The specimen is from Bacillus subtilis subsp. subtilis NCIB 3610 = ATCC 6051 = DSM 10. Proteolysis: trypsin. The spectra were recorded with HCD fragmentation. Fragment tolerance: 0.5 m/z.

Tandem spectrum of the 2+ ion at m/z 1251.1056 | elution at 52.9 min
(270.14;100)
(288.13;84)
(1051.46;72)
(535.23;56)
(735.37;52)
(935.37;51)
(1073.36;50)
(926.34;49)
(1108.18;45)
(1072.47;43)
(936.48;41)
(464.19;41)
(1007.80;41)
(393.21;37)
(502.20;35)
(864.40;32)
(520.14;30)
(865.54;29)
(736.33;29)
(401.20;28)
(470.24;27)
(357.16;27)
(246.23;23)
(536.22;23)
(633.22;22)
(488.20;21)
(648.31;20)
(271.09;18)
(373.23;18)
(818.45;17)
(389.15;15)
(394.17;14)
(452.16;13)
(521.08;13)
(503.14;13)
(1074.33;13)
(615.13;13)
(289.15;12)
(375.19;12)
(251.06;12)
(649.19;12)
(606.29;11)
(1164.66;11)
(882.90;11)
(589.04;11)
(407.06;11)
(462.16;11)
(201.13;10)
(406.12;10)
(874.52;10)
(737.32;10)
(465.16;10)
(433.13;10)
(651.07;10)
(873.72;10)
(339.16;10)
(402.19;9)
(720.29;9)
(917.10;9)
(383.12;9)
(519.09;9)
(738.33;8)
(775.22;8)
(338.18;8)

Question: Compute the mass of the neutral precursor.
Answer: 2500.197 Da [(m/z − 1.00728) × 2].

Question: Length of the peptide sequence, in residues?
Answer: 23 amino acid residues.

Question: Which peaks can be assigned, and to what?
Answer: 246.23 y2, 393.21 y3, 464.19 y4, 535.23 y5, 648.31 y6, 735.37 y7, 864.40 y8, 1072.47 y10, 818.45 y15++, 926.34 y17++, 1007.80 y18++, 1051.46 y19++, 288.13 b3, 401.20 b4, 488.20 b5, 738.33 b7, 375.19 y3-H2O, 270.14 b3-H2O, 383.12 b4-H2O, 470.24 b5-H2O, 633.22 b6-H2O, 720.29 b7-H2O, 373.23 a4, 935.37 y9 or b9-H2O, 394.17 y3 13C, 402.19 b4 13C, 465.16 y4 13C, 536.22 y5 13C, 736.33 y7 13C

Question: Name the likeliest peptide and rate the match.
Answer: SSIISYSQSAFEEHAESIAAFAR - secure, 99%

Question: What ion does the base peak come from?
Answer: m/z: 270.14 | Ion: b3-H2O | Description: the first 3 residues (SSI), charge 1+ after loss of water

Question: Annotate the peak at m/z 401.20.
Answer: The peak at m/z 401.20 comes from b4, that is, the first 4 residues (SSII), charge 1+.

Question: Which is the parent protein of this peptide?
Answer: Histidinol dehydrogenase (hisD, O34651), residues 385 to 407.